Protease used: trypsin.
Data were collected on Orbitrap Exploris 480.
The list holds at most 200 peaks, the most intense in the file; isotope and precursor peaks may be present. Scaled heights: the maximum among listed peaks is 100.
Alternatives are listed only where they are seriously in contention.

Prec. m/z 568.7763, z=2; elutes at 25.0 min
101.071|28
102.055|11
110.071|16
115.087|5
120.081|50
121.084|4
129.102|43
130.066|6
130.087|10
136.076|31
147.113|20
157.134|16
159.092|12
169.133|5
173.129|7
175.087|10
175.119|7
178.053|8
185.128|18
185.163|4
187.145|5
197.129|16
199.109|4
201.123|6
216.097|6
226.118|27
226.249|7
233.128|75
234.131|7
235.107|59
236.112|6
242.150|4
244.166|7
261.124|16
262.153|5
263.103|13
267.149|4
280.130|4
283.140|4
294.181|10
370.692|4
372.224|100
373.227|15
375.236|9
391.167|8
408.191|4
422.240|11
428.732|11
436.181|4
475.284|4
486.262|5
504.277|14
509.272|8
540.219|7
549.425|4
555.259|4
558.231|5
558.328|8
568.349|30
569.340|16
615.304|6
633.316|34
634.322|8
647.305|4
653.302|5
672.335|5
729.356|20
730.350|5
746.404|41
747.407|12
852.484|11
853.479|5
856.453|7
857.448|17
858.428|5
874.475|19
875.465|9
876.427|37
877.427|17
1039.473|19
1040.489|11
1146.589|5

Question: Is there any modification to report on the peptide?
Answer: No, none.

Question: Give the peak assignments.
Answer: 147.11 y1, 294.18 y2, 422.24 y4, 509.27 y5, 672.34 y6, 729.36 y7, 876.43 y8, 261.12 b2, 408.19 b3, 129.10 y1-H2O, 130.09 y1-NH3, 233.13 a2, 216.10 int. SGA, 120.08 immonium F, 136.08 immonium Y, 121.08 immonium F iso1, 234.13 a2 iso1, 877.43 y8 iso1

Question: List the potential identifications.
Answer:
1) PYFGYSGAFK (confident, 99%)

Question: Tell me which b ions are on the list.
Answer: b2 and b3.

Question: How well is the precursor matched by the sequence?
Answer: The m/z calculates to 568.7742, so the error is +3.7 ppm.

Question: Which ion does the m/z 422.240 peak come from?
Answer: The ion y4 accounts for m/z 422.240: the last 4 residues (GAFK), charge 1+.